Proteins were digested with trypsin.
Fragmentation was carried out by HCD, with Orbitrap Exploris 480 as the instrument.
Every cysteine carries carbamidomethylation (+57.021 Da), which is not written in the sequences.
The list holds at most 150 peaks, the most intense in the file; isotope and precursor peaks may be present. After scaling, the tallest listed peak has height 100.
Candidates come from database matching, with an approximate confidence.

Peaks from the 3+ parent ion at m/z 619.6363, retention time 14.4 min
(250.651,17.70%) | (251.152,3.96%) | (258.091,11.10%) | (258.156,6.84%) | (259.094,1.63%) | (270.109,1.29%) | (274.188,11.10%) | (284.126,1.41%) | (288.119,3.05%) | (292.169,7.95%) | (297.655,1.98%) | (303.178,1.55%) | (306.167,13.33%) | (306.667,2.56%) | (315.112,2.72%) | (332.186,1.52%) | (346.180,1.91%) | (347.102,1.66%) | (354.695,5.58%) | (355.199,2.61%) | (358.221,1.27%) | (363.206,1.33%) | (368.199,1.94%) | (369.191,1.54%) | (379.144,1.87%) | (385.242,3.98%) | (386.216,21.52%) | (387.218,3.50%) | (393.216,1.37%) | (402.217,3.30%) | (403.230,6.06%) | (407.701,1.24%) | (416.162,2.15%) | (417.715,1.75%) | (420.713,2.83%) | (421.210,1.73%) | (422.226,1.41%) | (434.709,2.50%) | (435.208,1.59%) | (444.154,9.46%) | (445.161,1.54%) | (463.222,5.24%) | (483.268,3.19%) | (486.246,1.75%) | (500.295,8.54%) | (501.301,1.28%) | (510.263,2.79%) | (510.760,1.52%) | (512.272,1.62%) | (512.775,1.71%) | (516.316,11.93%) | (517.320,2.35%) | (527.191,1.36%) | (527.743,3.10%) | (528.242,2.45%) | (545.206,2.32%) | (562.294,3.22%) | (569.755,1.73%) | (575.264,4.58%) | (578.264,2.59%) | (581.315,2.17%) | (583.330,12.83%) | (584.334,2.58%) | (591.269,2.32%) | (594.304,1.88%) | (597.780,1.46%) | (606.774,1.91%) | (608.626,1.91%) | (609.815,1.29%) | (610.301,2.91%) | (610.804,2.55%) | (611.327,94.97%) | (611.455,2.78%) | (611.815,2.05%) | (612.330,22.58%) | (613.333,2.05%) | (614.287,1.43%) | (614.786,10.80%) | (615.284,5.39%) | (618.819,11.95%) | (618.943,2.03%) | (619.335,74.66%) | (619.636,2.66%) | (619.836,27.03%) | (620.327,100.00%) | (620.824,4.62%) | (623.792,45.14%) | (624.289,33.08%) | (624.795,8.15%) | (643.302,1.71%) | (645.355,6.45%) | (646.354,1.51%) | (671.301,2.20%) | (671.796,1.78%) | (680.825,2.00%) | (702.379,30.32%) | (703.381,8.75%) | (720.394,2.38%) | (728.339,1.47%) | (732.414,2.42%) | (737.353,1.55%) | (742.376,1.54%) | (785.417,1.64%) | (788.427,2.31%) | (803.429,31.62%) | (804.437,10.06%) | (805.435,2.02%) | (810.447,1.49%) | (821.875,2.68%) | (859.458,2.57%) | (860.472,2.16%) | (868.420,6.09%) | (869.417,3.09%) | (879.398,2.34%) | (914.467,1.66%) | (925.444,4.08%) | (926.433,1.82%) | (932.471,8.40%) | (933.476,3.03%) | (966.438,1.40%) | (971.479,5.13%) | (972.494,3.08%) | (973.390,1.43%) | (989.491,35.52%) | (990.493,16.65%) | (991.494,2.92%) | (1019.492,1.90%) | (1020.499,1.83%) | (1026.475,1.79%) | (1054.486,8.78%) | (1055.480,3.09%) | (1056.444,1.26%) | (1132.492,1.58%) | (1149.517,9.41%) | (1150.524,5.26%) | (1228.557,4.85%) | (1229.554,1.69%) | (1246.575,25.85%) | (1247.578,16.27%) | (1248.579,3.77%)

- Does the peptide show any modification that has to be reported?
  No modifications to list.

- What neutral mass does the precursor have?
  The expression (m/z − 1.00728) × 3 evaluates to 1855.887 Da.

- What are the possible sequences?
  TRQPQPCGETGEIEVR
Assignment confidence: confident

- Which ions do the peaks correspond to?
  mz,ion
274.188,y2
403.230,y3
516.316,y4
645.355,y5
702.379,y6
803.429,y7
402.217,y7^2+
932.471,y8
989.491,y9
1149.517,y10
575.264,y10^2+
1246.575,y11
623.792,y11^2+
258.156,b2
386.216,b3
483.268,b4
611.327,b5
306.167,b5^2+
354.695,b6^2+
868.420,b7
434.709,b7^2+
925.444,b8
463.222,b8^2+
1054.486,b9
527.743,b9^2+
578.264,b10^2+
606.774,b11^2+
671.301,b12^2+
785.417,y7-18
393.216,y7-18^2+
914.467,y8-18
971.479,y9-18
486.246,y9-18^2+
1132.492,y10-17
1228.557,y11-18
614.786,y11-18^2+
368.199,b3-18
369.191,b3-17
594.304,b5-17
297.655,b5-17^2+
346.180,b6-17^2+
569.755,b10-17^2+
358.221,a3
583.330,a5
1026.475,a9
619.636,parent^3+
258.091,int PC
270.109,int GET-18
288.119,int GET
315.112,int PCG
347.102,int CGE
444.154,int PCGE
545.206,int PCGET
259.094,int PC isotope
306.667,b5^2+ isotope
355.199,b6^2+ isotope
387.218,b3 isotope
435.208,b7^2+ isotope
445.161,int PCGE isotope
517.320,y4 isotope
528.242,b9^2+ isotope
584.334,a5 isotope
612.330,b5 isotope
613.333,b5 2nd isotope
615.284,y11-18^2+ isotope
624.289,y11^2+ isotope
624.795,y11^2+ 2nd isotope
646.354,y5 isotope
703.381,y6 isotope
804.437,y7 isotope
805.435,y7 2nd isotope
869.417,b7 isotope
933.476,y8 isotope
990.493,y9 isotope
991.494,y9 2nd isotope
1055.480,b9 isotope
1150.524,y10 isotope
1229.554,y11-18 isotope
1247.578,y11 isotope
1248.579,y11 2nd isotope

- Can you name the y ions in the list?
  y2, y3, y4, y5, y6, y7, y8, y9, y10 and y11.